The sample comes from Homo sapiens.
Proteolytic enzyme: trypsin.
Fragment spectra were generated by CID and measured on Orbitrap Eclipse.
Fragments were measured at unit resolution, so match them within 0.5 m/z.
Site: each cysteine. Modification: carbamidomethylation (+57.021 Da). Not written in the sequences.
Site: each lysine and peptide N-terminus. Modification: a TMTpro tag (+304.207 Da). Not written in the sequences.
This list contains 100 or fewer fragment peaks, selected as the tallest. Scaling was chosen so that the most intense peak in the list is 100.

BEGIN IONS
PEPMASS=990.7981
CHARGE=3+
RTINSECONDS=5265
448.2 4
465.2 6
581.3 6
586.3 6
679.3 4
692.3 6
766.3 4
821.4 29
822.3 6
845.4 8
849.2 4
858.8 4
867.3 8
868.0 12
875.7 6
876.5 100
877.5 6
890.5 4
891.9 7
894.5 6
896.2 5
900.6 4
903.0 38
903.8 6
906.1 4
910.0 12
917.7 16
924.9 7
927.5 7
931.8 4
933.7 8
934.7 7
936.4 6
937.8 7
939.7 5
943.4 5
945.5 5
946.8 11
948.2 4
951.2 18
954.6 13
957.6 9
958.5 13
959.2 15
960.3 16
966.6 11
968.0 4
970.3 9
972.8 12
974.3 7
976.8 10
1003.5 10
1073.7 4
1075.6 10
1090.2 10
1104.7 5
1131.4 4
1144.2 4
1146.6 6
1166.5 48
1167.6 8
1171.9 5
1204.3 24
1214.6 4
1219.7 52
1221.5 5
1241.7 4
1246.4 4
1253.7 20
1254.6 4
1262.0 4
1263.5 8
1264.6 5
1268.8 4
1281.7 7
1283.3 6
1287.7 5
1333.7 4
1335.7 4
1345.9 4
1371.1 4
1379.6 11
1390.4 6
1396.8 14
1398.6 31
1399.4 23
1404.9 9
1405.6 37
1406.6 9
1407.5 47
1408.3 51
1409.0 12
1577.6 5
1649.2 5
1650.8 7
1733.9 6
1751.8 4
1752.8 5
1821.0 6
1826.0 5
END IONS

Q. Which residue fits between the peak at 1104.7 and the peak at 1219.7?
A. With a residue mass of 115.0, aspartate (D) matches the gap of 115.0.

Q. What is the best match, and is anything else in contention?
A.
  CVGAELGLDCPGRDYPNICAGTDR, probability 99%

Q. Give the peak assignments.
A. 448.2 y4 | 679.3 y6 | 1003.5 y9 | 1166.5 y10 | 1751.8 y15 | 876.5 y15++ | 1075.6 y19++ | 1204.3 y22++ | 465.2 b1 | 692.3 b4 | 821.4 b5 | 1104.7 b8 | 1219.7 b9 | 1379.6 b10 | 845.4 b13++ | 903.0 b14++ | 1090.2 b17++ | 1146.6 b18++ | 1398.6 b23++ | 1263.5 y11-H2O | 867.3 y15-H2O++ | 822.3 b5 M+1 | 1167.6 y10 M+1

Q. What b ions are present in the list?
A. b1, b4, b5, b8, b9, b10, b13, b14, b17, b18 and b23.

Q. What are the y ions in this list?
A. y4, y6, y9, y10, y15, y19 and y22.